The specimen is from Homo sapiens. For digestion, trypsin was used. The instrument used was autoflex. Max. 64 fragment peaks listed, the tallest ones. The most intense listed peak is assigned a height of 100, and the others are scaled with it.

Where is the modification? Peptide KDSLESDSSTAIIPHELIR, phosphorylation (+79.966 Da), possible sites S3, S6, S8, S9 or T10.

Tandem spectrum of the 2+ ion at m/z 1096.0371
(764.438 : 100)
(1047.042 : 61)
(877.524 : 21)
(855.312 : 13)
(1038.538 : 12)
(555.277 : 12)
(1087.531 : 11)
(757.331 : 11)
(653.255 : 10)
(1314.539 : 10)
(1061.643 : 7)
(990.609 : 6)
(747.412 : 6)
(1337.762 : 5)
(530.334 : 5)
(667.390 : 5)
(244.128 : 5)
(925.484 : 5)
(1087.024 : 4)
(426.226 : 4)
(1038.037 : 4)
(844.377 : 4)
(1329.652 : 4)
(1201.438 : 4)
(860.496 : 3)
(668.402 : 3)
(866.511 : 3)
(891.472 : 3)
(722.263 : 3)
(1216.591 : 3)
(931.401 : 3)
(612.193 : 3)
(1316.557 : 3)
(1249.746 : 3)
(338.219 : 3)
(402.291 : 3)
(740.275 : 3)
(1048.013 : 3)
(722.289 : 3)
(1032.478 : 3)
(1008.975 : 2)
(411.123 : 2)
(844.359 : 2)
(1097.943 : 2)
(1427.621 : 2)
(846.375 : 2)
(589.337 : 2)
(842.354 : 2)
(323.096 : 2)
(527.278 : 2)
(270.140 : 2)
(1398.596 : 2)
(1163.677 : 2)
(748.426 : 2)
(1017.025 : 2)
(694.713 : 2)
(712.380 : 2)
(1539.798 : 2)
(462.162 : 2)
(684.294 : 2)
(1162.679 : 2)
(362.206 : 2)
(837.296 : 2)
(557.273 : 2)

Modified at S3: KDS[+79.9663]LESDSSTAIIPHELIR. Compatible with b(3) at 411.123 and b(5) at 653.255: S3. Not compatible: S6. S3 accounts for b(5) at 653.255, b(6) at 740.275 and b(7) at 855.312, which S8 cannot do. S3, not S9, is consistent with b(5) at 653.255, b(6) at 740.275 and b(7) at 855.312.

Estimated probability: 98%
Peak identities: 530.334 -> y(4); 667.390 -> y(5); 764.438 -> y(6); 877.524 -> y(7); 990.609 -> y(8); 1061.643 -> y(9); 1162.679 -> y(10); 244.128 -> b(2); 411.123 -> b(3); 653.255 -> b(5); 740.275 -> b(6); 855.312 -> b(7); 1314.539 -> b(12); 1427.621 -> b(13); 1008.975 -> b(18)^2; 747.412 -> y(6)-NH3; 860.496 -> y(7)-NH3; 925.484 -> y(17)-H3PO4^2; 426.226 -> b(4)-H3PO4; 555.277 -> b(5)-H3PO4; 722.263 -> b(6)-H2O; 757.331 -> b(7)-H3PO4; 837.296 -> b(7)-H2O; 844.377 -> b(8)-H3PO4; 931.401 -> b(9)-H3PO4; 1329.652 -> b(13)-H3PO4; 1047.042 -> parent-H3PO4^2; 1087.024 -> parent-H2O^2; 1087.531 -> parent-NH3^2; 1163.677 -> y(10) isotope